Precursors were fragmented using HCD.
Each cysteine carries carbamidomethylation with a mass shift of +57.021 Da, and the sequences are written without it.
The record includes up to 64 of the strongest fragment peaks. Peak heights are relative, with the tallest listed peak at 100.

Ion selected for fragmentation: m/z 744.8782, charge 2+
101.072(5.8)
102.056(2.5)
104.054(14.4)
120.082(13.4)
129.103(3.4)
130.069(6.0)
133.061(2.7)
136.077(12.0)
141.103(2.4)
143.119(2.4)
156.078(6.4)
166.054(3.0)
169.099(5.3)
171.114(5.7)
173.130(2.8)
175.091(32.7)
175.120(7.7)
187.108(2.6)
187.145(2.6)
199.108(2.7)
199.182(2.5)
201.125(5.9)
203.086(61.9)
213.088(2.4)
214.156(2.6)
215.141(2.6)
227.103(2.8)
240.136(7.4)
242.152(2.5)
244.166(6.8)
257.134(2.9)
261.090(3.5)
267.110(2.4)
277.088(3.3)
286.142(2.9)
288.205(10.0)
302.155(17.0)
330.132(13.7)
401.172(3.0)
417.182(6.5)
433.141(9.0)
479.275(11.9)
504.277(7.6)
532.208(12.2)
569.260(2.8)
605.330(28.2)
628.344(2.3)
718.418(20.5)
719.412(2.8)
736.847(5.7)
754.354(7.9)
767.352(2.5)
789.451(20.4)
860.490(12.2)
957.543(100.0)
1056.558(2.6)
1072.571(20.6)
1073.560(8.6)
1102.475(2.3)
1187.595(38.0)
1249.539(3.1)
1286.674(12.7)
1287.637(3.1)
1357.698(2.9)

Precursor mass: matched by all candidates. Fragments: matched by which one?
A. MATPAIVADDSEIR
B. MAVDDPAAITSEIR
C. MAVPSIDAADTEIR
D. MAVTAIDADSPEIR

Selected: B, MAVDDPAAITSEIR. Matched b and y ions by option: 6 for A, 17 for B, 7 for C and 7 for D.

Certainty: 0.99
Fragment annotation: 102.056 -> Imm-E, 104.054 -> Imm-M, 141.103 -> internal-PA-CO, 143.119 -> internal-AV-CO, 169.099 -> internal-PA, 171.114 -> internal-AV, 175.091 -> a2, 175.120 -> y1, 187.145 -> internal-IT-CO, 203.086 -> b2, 213.088 -> internal-DP, 215.141 -> internal-IT, 240.136 -> internal-PAA, 286.142 -> internal-AVD, 288.205 -> y2, 302.155 -> b3, 330.132 -> internal-VDD, 401.172 -> internal-AVDD, 417.182 -> b4, 479.275 -> y9²⁺, 504.277 -> y4, 532.208 -> b5, 605.330 -> y5, 718.418 -> y6, 789.451 -> y7, 860.490 -> y8, 957.543 -> y9, 1072.571 -> y10, 1187.595 -> y11, 1286.674 -> y12, 1357.698 -> y13